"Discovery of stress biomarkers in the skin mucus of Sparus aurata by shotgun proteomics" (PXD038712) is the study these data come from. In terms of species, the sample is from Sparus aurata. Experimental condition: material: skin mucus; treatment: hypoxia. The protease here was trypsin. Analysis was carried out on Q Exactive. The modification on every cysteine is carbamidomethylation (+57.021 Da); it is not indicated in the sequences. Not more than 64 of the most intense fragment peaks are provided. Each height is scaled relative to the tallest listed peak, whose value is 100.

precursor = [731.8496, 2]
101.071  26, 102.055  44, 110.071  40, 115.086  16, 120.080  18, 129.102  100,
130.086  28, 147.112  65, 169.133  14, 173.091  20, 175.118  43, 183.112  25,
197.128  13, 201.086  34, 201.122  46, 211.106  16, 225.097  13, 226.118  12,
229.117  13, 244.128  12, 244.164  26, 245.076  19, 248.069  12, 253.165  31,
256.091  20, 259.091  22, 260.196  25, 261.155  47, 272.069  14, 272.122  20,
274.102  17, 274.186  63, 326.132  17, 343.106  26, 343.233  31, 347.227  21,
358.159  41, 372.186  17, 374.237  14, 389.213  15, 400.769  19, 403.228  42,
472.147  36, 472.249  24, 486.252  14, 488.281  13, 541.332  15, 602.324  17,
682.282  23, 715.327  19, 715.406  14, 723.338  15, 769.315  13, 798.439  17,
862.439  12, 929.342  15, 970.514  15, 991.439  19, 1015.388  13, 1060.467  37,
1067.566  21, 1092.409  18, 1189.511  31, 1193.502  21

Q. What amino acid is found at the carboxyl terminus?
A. The residue is arginine (R).

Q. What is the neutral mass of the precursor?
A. Evaluating 2 × (m/z − 1.00728) gives 1461.685 Da.

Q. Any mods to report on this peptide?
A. No, none to report.

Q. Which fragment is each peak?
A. 274.19 is y2 | 102.06 is immonium E | 175.12 is y1 | 403.23 is y3 | 1060.47 is b9 | 1189.51 is b10 | 253.17 is b2-NH3 | 472.25 is b4 | 1193.50 is y10 | 991.44 is y8 | 715.33 is b6 | 723.34 is prec-NH3²⁺

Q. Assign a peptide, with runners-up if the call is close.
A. IRSDNEVMDEVR, probable, 90%
Apparently also in the isolation window: EVDEQM[Oxidation]LNVQNK (2+, m/z 731.84): 147.11 is y1 | 229.12 is b2 | 261.16 is y2 | 389.21 is y3 | 488.28 is y4 | 602.32 is y5 | 715.41 is y6 | 862.44 is y7